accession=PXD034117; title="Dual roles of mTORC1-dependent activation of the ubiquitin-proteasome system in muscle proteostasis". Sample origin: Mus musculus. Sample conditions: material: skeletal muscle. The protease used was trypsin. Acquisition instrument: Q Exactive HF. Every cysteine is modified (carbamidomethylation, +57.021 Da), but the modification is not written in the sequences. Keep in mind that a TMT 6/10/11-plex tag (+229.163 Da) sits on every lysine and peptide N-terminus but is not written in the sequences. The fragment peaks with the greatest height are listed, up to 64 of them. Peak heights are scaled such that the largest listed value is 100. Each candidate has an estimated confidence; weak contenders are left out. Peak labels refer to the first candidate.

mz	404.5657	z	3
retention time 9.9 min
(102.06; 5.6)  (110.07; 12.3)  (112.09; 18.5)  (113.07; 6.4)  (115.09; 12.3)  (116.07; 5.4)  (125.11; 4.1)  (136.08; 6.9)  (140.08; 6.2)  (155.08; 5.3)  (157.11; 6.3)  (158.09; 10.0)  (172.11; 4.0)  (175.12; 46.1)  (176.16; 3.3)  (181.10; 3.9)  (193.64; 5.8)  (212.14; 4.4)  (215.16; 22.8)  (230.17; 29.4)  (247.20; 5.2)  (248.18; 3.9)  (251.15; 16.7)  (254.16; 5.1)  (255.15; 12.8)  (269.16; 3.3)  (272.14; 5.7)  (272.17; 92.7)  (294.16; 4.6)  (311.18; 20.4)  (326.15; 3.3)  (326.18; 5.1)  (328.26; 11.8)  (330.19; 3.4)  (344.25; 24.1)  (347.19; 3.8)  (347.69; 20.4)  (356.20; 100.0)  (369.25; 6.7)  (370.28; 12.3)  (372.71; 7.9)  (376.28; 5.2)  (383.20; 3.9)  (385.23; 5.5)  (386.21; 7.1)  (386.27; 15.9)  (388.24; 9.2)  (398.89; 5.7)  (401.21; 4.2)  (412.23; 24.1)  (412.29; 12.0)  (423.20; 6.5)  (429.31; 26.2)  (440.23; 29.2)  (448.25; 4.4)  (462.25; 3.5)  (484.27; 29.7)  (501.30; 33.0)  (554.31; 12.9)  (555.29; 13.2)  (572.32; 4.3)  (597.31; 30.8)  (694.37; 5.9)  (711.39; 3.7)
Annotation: y1 (175.12), y2 (272.17), y3 (401.21), y6 (711.39), y6²⁺ (356.20), b1 (386.27), b1²⁺ (193.64), b2 (501.30), b2²⁺ (251.15), y1-H2O (157.11), y1-NH3 (158.09), y2-H2O (254.16), y2-NH3 (255.15), y3-H2O (383.20), y5-NH3 (597.31), y6-NH3 (694.37), y6-H2O²⁺ (347.19), y6-NH3²⁺ (347.69), b2-NH3 (484.27), b6-NH3²⁺ (462.25), precursor-NH3³⁺ (398.89), int. PG (155.08), int. PGR (311.18), int. PGRE (440.23), immonium E (102.06), immonium R-NH3 (112.09), tag ion (230.17)
Assignment: RDPGREPR
Confidence in the match: 0.95
Close rivals: none close
PTMs: only the fixed ones
Precursor error: +1.6 ppm
Backbone bonds with an ion: 5 of 7
Source protein: Fibronectin type III and SPRY domain-containing protein 2 (Fsd2, Q8BZ52)
Residues: 80-87
Protein's organism: Mus musculus
Neutral mass: 1210.675 Da
Order taken from the database: P3-R5